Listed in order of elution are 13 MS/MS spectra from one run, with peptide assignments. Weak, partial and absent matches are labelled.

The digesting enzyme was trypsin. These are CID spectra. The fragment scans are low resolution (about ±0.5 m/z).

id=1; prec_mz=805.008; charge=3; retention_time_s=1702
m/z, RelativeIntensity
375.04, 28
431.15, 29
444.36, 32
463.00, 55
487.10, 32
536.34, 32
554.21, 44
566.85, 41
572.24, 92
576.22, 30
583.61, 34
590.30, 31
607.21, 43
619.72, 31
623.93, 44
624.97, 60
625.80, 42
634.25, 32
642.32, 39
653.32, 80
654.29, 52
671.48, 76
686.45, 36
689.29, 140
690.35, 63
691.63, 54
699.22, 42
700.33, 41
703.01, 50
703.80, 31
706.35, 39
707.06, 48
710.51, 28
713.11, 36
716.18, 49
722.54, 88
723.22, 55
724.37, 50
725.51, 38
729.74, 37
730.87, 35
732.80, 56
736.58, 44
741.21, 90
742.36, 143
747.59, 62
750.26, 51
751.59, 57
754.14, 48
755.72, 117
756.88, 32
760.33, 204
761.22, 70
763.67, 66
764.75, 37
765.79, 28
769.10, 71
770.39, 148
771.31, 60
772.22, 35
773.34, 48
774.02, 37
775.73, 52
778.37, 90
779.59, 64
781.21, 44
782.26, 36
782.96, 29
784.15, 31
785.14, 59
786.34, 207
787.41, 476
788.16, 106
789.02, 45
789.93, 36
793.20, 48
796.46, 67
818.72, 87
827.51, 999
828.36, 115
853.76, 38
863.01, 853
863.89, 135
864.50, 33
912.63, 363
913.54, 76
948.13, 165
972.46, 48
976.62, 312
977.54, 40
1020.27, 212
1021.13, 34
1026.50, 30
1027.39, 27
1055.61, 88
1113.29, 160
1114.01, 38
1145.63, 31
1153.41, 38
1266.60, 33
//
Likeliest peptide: STDASGAVAGSQDDSSSAEGHTYGR [secure, 99%]
Mods: none
Molecular formula: C94H145N31O44
Intensity explained: 45%
Backbone bonds with an ion: 10 of 24
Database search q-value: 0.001
Stretches of unproven order: S1-T2, G10-S11, Q12-D13, D14-R25
Annotated peaks: 572.24 -> b7-H2O, 590.30 -> b7, 689.29 -> b8, 742.36 -> b9-H2O or y23^3, 755.72 -> y14^2, 760.33 -> b9, 761.22 -> b9 iso1, 827.51 -> y16^2, 863.01 -> y17^2, 912.63 -> y18^2, 948.13 -> y19^2, 976.62 -> y20^2, 1020.27 -> y21^2, 1055.61 -> y22^2, 1113.29 -> y23^2, 1266.60 -> y12

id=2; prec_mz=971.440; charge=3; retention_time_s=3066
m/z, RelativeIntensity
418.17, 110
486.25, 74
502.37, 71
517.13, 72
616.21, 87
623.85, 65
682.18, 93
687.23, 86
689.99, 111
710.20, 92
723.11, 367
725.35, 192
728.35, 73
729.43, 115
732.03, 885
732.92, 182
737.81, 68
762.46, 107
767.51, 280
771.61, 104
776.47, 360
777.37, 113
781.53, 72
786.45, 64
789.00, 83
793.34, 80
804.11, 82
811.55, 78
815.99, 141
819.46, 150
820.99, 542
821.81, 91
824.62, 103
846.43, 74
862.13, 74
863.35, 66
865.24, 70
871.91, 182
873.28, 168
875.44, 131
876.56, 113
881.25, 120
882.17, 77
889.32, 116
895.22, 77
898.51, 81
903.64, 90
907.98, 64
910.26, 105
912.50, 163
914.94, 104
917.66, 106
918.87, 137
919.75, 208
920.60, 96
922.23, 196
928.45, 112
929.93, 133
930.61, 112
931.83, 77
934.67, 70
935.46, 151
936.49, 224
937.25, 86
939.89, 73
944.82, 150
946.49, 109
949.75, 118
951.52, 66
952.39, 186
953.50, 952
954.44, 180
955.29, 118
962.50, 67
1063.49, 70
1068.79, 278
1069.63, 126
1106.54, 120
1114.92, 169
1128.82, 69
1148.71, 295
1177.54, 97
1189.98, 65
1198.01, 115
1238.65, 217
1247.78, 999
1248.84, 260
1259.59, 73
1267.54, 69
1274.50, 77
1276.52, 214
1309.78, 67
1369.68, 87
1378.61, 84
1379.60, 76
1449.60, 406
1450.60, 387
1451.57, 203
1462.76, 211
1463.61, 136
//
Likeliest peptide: AAGVTAHYYEDEAAPTGTC(cam)AVC(cam)VVGGER selected as M+1 [secure, 99%]
Mods: carbamidomethylation on C19 and carbamidomethylation on C22
Molecular formula: C122H187N35O44S2
Intensity explained: 41%
Backbone bonds with an ion: 14 of 27
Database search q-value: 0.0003
Stretches of unproven order: A1-Y8, D11-A13, P15-T16, G17-T18, G26-R28
Annotated peaks: 418.17 -> y4, 616.21 -> y6, 689.99 -> b13^2, 723.11 -> y14-H2O^2, 725.35 -> b14^2, 732.03 -> y14^2, 767.51 -> y15^2, 771.61 -> b8, 776.47 -> y7, 777.37 -> y7 iso1, 824.62 -> b16^2, 875.44 -> y8, 903.64 -> b18^2, 934.67 -> b9, 946.49 -> y9, 1063.49 -> b10, 1068.79 -> b21^2, 1106.54 -> y10, 1148.71 -> b22^2, 1198.01 -> b23^2, 1247.78 -> b24^2, 1276.52 -> b25^2, 1378.61 -> b13, 1379.60 -> b13 iso1, 1449.60 -> b14, 1450.60 -> b14 iso1, 1462.76 -> y14, 1463.61 -> y14 iso1

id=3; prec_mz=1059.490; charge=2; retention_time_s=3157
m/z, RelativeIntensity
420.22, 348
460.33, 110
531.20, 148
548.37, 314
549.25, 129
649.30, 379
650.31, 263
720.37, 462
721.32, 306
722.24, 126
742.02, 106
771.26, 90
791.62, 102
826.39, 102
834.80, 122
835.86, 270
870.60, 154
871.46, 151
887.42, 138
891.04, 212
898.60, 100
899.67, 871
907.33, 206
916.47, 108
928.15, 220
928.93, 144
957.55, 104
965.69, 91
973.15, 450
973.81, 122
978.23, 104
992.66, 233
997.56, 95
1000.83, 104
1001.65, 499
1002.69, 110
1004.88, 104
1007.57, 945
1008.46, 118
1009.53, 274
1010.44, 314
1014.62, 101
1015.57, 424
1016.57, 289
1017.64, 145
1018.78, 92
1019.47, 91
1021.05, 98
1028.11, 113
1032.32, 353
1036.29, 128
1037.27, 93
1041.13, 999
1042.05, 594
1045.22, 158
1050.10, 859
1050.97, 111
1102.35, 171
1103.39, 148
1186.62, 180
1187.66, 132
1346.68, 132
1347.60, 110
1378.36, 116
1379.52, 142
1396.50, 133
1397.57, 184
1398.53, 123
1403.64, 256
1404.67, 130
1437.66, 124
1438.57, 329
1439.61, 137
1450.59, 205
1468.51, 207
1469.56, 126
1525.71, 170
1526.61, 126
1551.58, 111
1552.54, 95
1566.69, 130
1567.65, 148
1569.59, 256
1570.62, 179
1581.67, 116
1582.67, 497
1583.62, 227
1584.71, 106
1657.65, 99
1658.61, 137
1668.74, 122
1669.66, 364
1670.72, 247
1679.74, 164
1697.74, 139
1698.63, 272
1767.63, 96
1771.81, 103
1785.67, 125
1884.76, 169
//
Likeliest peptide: YVQC(cam)YGC(cam)GNPETEVLISK selected as M+1 [favoured, 65%]; YVQC(cam)YGC(cam)GN(deam)PETEVLISK [outside chance, 5%]
Annotated peaks for the leading candidate: 460.33 -> y4, 771.26 -> b6, 928.15 -> y16^2, 997.56 -> y9-H2O, 1015.57 -> y9, 1016.57 -> y9 iso1, 1050.10 -> parent-H2O^2, 1102.35 -> b9, 1103.39 -> b9 iso1, 1186.62 -> y11, 1187.66 -> y11 iso1, 1346.68 -> y12, 1347.60 -> y12 iso1, 1403.64 -> y13, 1404.67 -> y13 iso1, 1566.69 -> y14, 1567.65 -> y14 iso1, 1657.65 -> b14

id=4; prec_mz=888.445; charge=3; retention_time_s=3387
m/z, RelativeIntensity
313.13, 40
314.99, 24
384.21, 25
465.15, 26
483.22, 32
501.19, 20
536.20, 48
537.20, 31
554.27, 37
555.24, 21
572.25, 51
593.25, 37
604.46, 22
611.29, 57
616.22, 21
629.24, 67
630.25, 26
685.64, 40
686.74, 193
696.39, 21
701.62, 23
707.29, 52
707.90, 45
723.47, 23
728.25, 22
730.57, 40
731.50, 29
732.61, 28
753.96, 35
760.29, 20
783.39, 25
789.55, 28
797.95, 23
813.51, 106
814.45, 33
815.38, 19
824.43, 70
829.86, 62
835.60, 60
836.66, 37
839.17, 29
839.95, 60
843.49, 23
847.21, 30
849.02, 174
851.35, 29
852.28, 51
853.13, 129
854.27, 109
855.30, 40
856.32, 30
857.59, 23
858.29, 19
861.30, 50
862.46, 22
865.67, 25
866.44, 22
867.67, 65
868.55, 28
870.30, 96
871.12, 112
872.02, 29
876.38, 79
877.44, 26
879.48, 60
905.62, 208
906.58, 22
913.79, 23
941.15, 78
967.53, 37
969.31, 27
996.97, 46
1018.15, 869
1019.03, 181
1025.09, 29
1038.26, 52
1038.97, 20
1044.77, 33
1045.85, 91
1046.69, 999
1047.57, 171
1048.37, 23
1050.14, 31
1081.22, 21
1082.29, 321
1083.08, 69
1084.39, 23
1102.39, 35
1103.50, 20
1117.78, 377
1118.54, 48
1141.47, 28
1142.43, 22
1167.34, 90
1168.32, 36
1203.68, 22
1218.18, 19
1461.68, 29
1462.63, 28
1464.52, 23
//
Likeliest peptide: ASTAVAAGPGAIAPDAPAVHAPVM(ox)AYDR [probable, 90%]
Mods: oxidation on M24
Molecular formula: C116H183N33O37S
Intensity explained: 50%
Backbone bonds with an ion: 9 of 27
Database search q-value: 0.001
Stretches of unproven order: A1-A4, P9-G10, P14-R28
Annotated peaks: 313.13 -> b4-H2O, 483.22 -> b6-H2O, 501.19 -> b6, 554.27 -> b7-H2O, 572.25 -> b7, 611.29 -> b8-H2O, 629.24 -> b8, 630.25 -> b8 iso1, 783.39 -> b10, 813.51 -> y15^2, 849.02 -> y16^2, 905.62 -> y17^2, 967.53 -> b12, 1018.15 -> y20^2, 1046.69 -> y21^2, 1082.29 -> y22^2, 1117.78 -> y23^2, 1167.34 -> y24^2

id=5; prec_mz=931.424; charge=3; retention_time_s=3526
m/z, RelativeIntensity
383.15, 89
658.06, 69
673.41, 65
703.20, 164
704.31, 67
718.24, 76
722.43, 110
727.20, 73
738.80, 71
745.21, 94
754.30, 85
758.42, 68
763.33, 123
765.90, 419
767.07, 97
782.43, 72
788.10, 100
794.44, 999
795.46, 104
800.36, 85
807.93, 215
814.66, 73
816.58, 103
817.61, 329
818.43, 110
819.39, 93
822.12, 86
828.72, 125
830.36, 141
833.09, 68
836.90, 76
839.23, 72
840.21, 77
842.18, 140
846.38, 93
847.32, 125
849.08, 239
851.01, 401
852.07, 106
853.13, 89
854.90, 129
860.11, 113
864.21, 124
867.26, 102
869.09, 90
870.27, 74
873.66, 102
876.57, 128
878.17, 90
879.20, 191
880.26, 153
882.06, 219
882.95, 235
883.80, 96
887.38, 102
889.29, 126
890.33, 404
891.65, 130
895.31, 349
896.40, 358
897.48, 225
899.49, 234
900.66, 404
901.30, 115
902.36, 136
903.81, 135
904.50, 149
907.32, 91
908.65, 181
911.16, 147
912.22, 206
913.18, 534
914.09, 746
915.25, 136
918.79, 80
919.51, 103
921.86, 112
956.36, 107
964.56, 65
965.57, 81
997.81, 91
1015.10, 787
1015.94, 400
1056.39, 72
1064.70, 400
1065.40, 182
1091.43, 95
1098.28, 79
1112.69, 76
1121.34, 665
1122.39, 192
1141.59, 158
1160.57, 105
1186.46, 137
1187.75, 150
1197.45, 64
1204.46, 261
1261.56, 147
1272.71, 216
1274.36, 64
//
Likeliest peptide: C(cam)SDGMLVTQVIGPGEEASPDSHETFK selected as M+1 [probable, 90%]
Mods: carbamidomethylation on C1
Molecular formula: C117H183N31O44S2
Intensity explained: 30%
Backbone bonds with an ion: 8 of 25
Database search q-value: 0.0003
Stretches of unproven order: C1-S2, D3-M5, T8-Q9, P13-K26
Annotated peaks: 763.33 -> b7, 765.90 -> y14^2, 794.44 -> y15^2, 846.38 -> b8-H2O or y7-NH3, 851.01 -> y16^2, 900.66 -> y17^2, 1015.10 -> y19^2, 1064.70 -> y20^2, 1091.43 -> b10, 1121.34 -> y21^2, 1186.46 -> b11-H2O or y22^2, 1204.46 -> b11, 1261.56 -> b12, 1272.71 -> y24^2

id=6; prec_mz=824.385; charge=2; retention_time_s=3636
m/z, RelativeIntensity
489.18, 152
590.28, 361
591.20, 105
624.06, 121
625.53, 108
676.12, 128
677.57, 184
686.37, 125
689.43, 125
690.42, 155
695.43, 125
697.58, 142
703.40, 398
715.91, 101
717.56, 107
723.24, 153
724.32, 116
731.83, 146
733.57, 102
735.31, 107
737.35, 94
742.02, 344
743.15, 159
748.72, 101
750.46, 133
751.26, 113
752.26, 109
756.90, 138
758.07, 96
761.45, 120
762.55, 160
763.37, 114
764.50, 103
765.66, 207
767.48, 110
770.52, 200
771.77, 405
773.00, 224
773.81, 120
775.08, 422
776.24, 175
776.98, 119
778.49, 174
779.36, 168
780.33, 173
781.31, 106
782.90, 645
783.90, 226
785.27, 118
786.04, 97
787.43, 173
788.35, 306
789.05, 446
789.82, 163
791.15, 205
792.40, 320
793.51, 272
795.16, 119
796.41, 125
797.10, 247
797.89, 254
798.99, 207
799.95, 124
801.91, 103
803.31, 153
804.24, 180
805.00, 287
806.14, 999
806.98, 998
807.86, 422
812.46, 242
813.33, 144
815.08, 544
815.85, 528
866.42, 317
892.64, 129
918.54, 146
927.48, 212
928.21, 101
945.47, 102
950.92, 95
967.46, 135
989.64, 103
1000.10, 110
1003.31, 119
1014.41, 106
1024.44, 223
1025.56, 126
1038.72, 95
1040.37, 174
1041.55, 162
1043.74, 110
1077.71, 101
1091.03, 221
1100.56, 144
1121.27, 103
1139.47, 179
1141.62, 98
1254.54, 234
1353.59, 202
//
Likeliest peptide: FFVDN(deam)GTYLTEQGR [secure, 98%]
Mods: deamidation on N5
Molecular formula: C74H106N18O25
Intensity explained: 16%
Backbone bonds with an ion: 9 of 13
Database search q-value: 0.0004
Stretches of unproven order: E11-R14
Annotated peaks: 489.18 -> y4, 590.28 -> y5, 591.20 -> y5 iso1, 686.37 -> y6-NH3, 703.40 -> y6, 815.08 -> parent-H2O^2, 866.42 -> y7, 945.47 -> b8, 967.46 -> y8, 1024.44 -> y9, 1025.56 -> y9 iso1, 1139.47 -> y10, 1254.54 -> y11, 1353.59 -> y12

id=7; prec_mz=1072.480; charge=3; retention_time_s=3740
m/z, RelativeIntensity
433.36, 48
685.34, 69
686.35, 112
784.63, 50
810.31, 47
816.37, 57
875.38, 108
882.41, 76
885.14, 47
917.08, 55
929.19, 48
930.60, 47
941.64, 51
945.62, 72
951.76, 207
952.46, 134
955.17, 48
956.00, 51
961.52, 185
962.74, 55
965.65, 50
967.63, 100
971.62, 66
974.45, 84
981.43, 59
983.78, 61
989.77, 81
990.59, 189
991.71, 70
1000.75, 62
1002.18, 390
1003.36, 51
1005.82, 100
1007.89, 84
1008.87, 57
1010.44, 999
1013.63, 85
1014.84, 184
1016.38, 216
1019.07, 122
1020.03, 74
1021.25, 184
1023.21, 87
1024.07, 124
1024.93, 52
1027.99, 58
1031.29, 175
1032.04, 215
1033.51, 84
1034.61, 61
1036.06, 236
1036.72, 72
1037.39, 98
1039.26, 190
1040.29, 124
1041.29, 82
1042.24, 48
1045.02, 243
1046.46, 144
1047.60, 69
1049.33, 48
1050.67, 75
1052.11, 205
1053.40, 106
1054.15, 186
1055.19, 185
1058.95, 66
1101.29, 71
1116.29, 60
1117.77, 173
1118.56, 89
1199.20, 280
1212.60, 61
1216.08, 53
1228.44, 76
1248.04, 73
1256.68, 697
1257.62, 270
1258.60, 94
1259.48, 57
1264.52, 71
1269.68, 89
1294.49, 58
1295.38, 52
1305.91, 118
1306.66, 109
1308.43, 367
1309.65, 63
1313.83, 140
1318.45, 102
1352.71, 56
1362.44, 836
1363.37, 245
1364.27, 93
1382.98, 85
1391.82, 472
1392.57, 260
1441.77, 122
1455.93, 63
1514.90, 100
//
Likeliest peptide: SVFVGNVDYAC(cam)TPEEVQQHFNSC(cam)GTVNR selected as M+1 [uncertain, 45%]; SVFVGNVDYAC(cam)TPEEVQQHFN(deam)SC(cam)GTVNR [outside chance, 25%]; SVFVGNVDYAC(cam)TPEEVQQHFNSC(cam)GTVN(deam)R [outside chance, 10%]
Annotated peaks for the leading candidate: 433.36 -> b4, 685.34 -> b7-H2O, 686.35 -> b7-NH3, 875.38 -> b16-H2O^2, 951.76 -> y16^2, 981.43 -> b9, 1002.18 -> y17^2, 1010.44 -> y26^3, 1037.39 -> y9-NH3 or y27-H2O^3, 1117.77 -> y19^2, 1199.20 -> y20^2, 1212.60 -> b11, 1256.68 -> y21^2, 1391.82 -> y24^2, 1514.90 -> y26^2

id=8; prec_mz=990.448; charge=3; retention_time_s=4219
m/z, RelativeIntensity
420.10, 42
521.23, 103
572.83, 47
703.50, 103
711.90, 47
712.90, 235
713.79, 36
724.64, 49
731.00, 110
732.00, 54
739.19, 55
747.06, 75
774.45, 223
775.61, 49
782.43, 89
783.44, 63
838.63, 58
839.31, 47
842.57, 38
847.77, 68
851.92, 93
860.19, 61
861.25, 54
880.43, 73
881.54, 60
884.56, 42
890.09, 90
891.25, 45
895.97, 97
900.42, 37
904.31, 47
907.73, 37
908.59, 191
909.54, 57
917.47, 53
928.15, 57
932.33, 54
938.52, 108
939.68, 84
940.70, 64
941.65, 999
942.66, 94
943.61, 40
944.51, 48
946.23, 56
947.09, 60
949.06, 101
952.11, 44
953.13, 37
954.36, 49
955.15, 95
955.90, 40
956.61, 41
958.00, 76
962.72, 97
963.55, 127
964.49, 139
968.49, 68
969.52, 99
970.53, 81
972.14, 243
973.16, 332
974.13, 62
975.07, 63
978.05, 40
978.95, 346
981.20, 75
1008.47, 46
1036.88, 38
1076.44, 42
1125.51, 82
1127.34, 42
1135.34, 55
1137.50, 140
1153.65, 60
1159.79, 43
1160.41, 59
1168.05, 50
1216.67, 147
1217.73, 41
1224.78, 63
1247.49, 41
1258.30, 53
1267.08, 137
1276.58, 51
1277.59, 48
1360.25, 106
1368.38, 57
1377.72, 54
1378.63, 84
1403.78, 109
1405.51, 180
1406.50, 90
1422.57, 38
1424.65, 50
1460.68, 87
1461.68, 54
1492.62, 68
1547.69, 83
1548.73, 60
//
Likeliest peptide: QMEANQSGETSLESPLLEQDM(ox)LTDASK selected as M+1 [uncertain, 55%]; Q(deam)M(ox)EANQSGETSLESPLLEQDMLTDASK [outside chance, 5%]
Annotated peaks for the leading candidate: 420.10 -> y4, 521.23 -> y5, 703.50 -> b13^2, 782.43 -> y14^2, 851.92 -> b16^2, 908.59 -> b17^2, 947.09 -> y17^2, 973.16 -> b18^2, 1076.44 -> b10, 1276.58 -> b12, 1277.59 -> b12 iso1, 1405.51 -> b13, 1406.50 -> b13 iso1, 1492.62 -> b14

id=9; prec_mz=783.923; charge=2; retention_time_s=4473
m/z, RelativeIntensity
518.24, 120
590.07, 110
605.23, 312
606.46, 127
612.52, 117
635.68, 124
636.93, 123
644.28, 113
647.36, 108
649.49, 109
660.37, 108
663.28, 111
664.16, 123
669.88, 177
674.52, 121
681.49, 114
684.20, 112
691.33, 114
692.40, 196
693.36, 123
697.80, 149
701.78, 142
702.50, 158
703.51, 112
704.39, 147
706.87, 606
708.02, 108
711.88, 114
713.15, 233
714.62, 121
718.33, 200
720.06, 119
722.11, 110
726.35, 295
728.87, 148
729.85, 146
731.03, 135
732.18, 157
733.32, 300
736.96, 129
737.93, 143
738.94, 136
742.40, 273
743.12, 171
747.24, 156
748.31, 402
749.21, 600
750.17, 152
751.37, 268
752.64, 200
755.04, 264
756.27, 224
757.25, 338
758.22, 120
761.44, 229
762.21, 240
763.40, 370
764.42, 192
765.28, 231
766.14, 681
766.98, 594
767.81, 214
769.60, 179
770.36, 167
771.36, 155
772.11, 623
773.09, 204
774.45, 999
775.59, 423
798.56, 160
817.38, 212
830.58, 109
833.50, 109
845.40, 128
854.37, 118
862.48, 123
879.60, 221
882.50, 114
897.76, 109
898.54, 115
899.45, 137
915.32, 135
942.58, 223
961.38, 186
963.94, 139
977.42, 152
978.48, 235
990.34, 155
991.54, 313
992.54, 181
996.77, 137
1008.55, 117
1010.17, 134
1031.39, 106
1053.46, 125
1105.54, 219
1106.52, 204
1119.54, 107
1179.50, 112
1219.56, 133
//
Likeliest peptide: LAYLQC(cam)IVSETLR selected as M+1 [favoured, 80%]
Annotated peaks: 518.24 -> y4, 605.23 -> y5, 704.39 -> y6, 749.21 -> b6, 750.17 -> b6 iso1, 774.45 -> parent-H2O^2, 817.38 -> y7, 862.48 -> b7, 961.38 -> b8, 977.42 -> y8, 1105.54 -> y9

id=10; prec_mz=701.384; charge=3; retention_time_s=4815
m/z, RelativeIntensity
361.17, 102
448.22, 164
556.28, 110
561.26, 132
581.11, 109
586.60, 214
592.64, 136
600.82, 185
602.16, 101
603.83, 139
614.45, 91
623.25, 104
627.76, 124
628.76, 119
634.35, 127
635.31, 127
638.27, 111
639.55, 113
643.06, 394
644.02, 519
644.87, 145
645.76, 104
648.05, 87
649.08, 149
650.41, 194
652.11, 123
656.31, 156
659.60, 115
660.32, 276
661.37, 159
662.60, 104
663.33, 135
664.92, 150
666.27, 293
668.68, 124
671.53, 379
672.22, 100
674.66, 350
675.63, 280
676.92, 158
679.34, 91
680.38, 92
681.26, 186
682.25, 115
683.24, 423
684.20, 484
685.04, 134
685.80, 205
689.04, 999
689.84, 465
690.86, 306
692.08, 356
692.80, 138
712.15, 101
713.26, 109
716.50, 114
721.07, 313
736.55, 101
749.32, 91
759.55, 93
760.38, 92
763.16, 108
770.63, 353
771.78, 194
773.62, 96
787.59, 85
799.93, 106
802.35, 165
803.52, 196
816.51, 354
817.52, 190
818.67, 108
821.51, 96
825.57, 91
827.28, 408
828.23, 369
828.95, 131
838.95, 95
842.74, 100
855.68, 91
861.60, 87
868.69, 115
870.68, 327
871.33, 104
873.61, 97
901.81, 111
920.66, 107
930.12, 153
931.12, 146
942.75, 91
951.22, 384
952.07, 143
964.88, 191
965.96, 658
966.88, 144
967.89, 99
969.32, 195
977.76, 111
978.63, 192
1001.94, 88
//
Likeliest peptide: NIQHLFSESDLGVVLSTLK selected as M+2 [secure, 99%]
Mods: none
Molecular formula: C94H154N24O30
Intensity explained: 22%
Backbone bonds with an ion: 8 of 18
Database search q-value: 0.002
Stretches of unproven order: N1-F6, S7-E8, S9-L11, T17-K19
Annotated peaks: 361.17 -> y3, 448.22 -> y4, 561.26 -> y5, 643.06 -> b11^2, 660.32 -> y6, 671.53 -> b12^2, 674.66 -> y13^2, 721.07 -> b13^2, 759.55 -> y7, 770.63 -> b14^2, 816.51 -> y8, 817.52 -> y8 iso1, 827.28 -> b15^2, 870.68 -> b16^2, 969.32 -> b8

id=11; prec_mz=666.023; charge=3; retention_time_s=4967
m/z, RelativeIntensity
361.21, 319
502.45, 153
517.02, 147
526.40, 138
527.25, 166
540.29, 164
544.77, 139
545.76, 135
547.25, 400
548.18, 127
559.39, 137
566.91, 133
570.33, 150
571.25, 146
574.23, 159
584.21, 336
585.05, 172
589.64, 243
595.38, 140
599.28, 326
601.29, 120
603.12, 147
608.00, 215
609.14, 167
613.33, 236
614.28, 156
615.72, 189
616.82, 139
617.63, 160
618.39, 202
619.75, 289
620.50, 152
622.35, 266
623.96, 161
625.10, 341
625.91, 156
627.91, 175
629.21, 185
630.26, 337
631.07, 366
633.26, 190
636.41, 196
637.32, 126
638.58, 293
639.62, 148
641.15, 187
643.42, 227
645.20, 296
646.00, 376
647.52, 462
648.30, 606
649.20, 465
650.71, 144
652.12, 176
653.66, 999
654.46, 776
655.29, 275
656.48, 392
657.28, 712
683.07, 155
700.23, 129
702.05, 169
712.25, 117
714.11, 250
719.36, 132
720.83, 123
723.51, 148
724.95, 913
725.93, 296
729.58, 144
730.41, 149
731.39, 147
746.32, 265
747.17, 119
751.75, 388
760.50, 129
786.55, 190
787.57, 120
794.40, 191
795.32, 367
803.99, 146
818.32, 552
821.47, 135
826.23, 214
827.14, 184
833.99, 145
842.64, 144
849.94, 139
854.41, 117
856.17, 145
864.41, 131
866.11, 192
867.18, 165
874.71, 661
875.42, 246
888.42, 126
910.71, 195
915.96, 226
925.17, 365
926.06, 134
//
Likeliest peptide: QSGAPVLPDLEAAQAWLTK selected as M+1 [favoured, 75%]
Annotated peaks: 361.21 -> y3, 540.29 -> b6, 547.25 -> y4, 548.18 -> y4 iso1, 618.39 -> y5, 724.95 -> b15^2, 746.32 -> y6, 747.17 -> y6 iso1, 818.32 -> b16^2, 874.71 -> b17^2, 888.42 -> y8, 925.17 -> b18^2

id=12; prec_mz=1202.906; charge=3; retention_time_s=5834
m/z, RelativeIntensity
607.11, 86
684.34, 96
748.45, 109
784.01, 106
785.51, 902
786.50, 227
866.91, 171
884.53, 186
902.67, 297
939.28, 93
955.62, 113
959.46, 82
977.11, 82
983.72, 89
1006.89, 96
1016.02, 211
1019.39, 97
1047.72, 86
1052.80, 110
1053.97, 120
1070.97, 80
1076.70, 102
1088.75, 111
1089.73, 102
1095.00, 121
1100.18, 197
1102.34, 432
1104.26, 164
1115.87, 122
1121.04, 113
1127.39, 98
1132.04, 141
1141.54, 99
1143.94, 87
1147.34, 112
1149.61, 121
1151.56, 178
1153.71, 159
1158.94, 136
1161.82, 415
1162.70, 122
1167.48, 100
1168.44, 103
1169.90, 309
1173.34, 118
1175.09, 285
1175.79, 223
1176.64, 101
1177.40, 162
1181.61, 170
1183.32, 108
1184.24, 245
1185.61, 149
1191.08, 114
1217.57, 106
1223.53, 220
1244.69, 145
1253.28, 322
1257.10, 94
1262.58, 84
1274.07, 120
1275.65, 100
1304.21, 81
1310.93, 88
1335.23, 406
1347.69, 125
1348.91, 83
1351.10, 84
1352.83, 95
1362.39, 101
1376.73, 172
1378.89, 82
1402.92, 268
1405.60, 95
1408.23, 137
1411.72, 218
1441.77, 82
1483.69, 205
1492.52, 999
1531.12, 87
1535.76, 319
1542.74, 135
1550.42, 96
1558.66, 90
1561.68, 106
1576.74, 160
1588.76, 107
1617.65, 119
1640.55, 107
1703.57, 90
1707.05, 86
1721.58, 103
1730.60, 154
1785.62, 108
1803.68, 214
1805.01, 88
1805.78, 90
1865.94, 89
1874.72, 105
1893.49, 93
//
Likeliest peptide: IEMYSPAFYAAC(cam)TAGGIASC(triox)GLTHMAVTPLDLVK [favoured, 70%]
Annotated peaks: 684.34 -> y6, 785.51 -> y7, 786.50 -> y7 iso1, 884.53 -> y8, 902.67 -> y17^2 or b17^2, 939.28 -> b8, 955.62 -> y9, 1016.02 -> y20^2, 1102.34 -> b9, 1173.34 -> b10, 1217.57 -> y24^2, 1223.53 -> y11, 1253.28 -> y25^2, 1408.23 -> y27^2, 1411.72 -> b27^2, 1492.52 -> y29^2, 1535.76 -> y30^2, 1576.74 -> b14, 1730.60 -> b33^2, 1803.68 -> b17 or y17, 1874.72 -> b18

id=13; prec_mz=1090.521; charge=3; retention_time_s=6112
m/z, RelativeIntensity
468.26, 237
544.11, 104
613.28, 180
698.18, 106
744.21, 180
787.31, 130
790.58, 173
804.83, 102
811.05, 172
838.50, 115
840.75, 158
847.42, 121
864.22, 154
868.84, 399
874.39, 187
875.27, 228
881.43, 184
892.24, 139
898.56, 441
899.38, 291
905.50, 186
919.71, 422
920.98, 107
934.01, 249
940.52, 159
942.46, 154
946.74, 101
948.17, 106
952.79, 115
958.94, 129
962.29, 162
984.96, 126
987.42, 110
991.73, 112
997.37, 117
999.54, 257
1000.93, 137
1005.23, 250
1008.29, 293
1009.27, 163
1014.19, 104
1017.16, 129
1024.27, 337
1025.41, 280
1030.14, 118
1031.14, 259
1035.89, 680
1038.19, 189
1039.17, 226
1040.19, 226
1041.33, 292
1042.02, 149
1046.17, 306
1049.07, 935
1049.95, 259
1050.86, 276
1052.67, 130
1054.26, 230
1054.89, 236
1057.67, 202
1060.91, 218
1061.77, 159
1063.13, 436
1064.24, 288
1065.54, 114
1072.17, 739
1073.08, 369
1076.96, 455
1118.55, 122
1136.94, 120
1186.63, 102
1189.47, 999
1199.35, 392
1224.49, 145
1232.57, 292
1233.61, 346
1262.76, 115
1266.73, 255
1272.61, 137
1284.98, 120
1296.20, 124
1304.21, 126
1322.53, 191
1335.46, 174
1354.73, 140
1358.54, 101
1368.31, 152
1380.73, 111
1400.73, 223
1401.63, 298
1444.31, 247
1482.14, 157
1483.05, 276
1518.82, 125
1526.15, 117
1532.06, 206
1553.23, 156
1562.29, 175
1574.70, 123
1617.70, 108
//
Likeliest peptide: VAGDSIMMSPPLTMTPGEVDELVSIYGEAMK selected as M+1 [probable, 90%]
Mods: none
Molecular formula: C141H230N32O48S4
Intensity explained: 22%
Backbone bonds with an ion: 10 of 30
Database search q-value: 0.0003
Stretches of unproven order: V1-M8, P10-L12, P16-V19, D20-L22, S24-I25, Y26-K31
Annotated peaks: 698.18 -> y6, 787.31 -> b8-H2O, 868.84 -> y16^2, 874.39 -> b9-H2O, 881.43 -> y8-NH3, 898.56 -> y8, 899.38 -> y8 iso1, 919.71 -> y17^2, 984.96 -> y18^2, 997.37 -> y9, 1035.89 -> y19^2, 1189.47 -> y22^2, 1199.35 -> b12, 1232.57 -> y23^2, 1354.73 -> y12